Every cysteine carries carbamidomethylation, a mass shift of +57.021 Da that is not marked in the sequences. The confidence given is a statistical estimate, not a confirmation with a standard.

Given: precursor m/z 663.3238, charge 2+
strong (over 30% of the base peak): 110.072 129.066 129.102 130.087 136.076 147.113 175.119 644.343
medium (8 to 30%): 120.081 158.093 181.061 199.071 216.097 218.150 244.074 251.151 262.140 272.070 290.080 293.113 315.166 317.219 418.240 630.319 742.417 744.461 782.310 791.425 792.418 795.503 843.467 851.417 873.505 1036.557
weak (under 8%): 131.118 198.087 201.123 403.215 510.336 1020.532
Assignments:
y1	147.11
y2	218.15
y3	317.22
y7	744.46
y8	873.51
y9	1036.56
b2	290.08
y1-H2O	129.10
y1-NH3	130.09
y2-NH3	201.12
b2-H2O	272.07
internal NSL	315.17
imm(Y)	136.08
Sequence: ECYENSLIVAK - 0.99
PTMs: only the fixed ones
Chemical formula: C57H92N14O20S
Calculated monoisotopic mass: 1324.6333 Da
Explained intensity: 42%
Cleavages seen: 6 of 10
Protein: Uncharacterized protein LOC408589 isoform X1 (408589, A0A7M7TFQ8)
Position in protein: 190-200
Protein's organism: Apis mellifera
Precursor neutral mass: 1324.633 Da
Order taken from the database: E1-C2, N5-I8

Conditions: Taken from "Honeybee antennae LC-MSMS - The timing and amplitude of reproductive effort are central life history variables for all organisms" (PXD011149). The sample comes from Apis mellifera. The proteins underwent trypsin digestion. The instrument used was Q Exactive.